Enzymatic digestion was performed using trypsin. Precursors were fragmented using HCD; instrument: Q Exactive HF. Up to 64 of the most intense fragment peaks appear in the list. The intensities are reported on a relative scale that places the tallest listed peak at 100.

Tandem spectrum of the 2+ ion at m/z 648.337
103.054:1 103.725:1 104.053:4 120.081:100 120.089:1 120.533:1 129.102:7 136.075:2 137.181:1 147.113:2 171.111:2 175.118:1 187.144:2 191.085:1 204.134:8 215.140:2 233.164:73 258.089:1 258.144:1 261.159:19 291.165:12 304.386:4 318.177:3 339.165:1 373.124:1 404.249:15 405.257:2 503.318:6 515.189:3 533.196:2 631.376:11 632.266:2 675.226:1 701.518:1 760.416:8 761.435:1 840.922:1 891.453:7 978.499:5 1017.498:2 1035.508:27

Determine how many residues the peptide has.
13 residues.

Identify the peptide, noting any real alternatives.
FLGSMEGAVLSGK (prob. 99%)

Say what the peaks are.
| m/z | ion |
|---|---|
| 104.053 | immonium M |
| 120.081 | immonium F |
| 129.102 | y1-H2O |
| 147.113 | y1 |
| 171.111 | internal LG |
| 204.134 | y2 |
| 233.164 | a2 |
| 258.144 | internal LGS |
| 261.159 | b2 |
| 291.165 | y3 |
| 318.177 | b3 |
| 404.249 | y4 |
| 503.318 | y5 |
| 631.376 | y7 |
| 760.416 | y8 |
| 891.453 | y9 |
| 978.499 | y10 |
| 1017.498 | y11-H2O |
| 1035.508 | y11 |

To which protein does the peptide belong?
Amine oxidase (PCOR1329_LOCUS6237, A0ABN9PY27, Prorocentrum cordatum), residues 657 to 669.